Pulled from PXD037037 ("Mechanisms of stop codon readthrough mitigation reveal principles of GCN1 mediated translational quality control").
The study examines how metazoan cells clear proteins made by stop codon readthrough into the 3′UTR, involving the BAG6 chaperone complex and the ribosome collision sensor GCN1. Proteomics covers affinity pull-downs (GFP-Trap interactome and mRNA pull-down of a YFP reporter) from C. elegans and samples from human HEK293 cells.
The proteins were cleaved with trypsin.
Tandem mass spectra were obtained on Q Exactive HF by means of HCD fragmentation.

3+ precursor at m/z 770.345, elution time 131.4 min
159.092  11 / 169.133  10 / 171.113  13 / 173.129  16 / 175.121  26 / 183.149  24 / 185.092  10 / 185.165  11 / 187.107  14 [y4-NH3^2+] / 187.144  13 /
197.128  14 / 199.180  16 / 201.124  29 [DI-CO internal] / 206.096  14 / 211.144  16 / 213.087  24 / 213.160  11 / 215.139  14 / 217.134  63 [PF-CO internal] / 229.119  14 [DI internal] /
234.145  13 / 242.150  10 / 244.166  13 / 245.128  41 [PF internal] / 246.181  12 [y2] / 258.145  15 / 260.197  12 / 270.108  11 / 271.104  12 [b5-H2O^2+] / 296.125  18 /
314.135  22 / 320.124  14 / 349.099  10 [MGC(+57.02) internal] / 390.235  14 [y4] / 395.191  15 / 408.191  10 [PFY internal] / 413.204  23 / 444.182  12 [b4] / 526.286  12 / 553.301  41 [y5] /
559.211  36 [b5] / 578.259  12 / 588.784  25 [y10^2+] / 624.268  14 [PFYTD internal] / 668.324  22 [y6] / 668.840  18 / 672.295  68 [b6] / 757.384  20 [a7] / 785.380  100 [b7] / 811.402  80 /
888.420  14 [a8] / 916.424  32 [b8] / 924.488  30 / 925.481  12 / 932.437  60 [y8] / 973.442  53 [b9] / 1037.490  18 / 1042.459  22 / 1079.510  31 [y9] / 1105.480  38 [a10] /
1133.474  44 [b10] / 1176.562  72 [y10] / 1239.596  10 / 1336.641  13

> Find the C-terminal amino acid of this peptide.
That is lysine (K).

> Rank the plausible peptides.
DGRDDIIMGC(+57.02)PFYTDYGSVK (high, 99%)

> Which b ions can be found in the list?
b4, b5, b6, b7, b8, b9 and b10.

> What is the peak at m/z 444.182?
The ion b4 gives the peak at m/z 444.182; it corresponds to the first 4 residues (DGRD), charge 1+.